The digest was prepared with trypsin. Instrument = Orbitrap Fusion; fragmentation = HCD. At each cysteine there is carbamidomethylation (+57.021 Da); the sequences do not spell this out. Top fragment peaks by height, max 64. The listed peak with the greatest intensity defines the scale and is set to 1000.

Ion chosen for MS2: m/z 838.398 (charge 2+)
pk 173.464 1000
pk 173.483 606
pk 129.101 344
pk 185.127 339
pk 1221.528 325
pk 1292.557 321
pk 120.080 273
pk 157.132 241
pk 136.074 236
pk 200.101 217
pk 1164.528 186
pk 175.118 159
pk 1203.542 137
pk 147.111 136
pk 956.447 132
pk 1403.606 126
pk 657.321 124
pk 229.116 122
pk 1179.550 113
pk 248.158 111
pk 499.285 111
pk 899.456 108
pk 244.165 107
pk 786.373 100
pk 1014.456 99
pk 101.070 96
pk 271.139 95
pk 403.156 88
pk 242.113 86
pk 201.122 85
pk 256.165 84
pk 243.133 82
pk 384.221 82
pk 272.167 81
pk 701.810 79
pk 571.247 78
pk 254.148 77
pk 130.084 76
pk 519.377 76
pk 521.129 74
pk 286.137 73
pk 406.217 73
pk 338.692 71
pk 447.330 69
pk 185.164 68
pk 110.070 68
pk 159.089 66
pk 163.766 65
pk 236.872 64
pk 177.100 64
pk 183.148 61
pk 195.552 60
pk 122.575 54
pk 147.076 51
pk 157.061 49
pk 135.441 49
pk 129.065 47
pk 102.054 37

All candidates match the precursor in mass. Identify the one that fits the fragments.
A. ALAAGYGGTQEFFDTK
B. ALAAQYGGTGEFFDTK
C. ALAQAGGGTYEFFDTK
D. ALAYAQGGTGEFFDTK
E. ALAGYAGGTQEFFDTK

C.

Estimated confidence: 0.99
Assignments:
129.101  y1-H2O+
185.127  b2+
1221.528  y11+
1292.557  y12+
120.080  immonium F
157.132  a2+
136.074  immonium Y
1164.528  y10+
1203.542  y11-H2O+
147.111  y1+
1403.606  y13-NH3+
657.321  y5+
248.158  y2+
786.373  y6+
101.070  immonium Q
271.139  int. AQA
256.165  b3+
384.221  b4+
701.810  y13-H2O++
130.084  y1-NH3+
102.054  immonium E